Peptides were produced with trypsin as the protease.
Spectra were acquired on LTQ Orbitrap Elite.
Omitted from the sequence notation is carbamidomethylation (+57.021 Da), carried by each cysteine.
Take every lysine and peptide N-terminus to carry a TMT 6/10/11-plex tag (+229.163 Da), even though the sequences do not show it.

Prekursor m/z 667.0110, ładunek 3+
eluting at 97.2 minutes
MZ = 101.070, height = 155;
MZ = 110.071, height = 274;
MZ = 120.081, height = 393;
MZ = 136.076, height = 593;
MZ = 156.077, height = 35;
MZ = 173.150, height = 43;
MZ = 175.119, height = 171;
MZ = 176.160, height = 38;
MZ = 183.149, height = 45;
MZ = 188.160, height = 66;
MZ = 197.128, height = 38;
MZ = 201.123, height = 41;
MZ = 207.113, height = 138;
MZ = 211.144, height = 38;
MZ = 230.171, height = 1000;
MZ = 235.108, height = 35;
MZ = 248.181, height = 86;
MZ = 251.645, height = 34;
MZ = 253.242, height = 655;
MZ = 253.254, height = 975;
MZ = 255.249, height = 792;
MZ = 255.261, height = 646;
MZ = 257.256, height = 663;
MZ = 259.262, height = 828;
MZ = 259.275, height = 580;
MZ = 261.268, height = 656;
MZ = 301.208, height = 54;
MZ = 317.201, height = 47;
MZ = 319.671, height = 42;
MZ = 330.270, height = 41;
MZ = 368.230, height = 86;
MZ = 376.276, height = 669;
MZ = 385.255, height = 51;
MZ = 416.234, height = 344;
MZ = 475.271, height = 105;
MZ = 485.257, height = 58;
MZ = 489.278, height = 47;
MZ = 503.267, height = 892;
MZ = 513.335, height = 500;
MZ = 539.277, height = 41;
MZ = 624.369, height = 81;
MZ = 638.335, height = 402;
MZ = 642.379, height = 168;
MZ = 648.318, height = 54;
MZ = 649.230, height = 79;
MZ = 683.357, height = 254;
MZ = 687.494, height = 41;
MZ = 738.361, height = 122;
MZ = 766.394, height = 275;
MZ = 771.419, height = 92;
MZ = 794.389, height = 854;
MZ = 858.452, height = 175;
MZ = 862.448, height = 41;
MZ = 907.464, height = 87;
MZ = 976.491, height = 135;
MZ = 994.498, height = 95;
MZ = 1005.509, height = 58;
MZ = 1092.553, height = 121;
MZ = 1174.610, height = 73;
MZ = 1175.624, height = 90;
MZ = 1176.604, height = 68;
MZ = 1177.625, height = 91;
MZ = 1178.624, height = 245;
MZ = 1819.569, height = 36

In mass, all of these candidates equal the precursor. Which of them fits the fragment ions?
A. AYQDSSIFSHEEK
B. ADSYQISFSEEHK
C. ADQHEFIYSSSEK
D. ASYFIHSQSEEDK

ADSYQISFSEEHK, listed as B.

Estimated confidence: 99%
Ion assignments: 101.070 = Q immonium; 110.071 = H immonium; 120.081 = F immonium; 136.076 = Y immonium; 230.171 = tag ion; 301.208 = b1; 376.276 = y1; 416.234 = b2; 475.271 = a3; 485.257 = b3-H2O; 503.267 = b3; 513.335 = y2; 624.369 = y3-H2O; 642.379 = y3; 648.318 = b4-H2O; 766.394 = a5; 771.419 = y4; 794.389 = b5; 858.452 = y5; 976.491 = b7-H2O; 994.498 = b7; 1092.553 = y7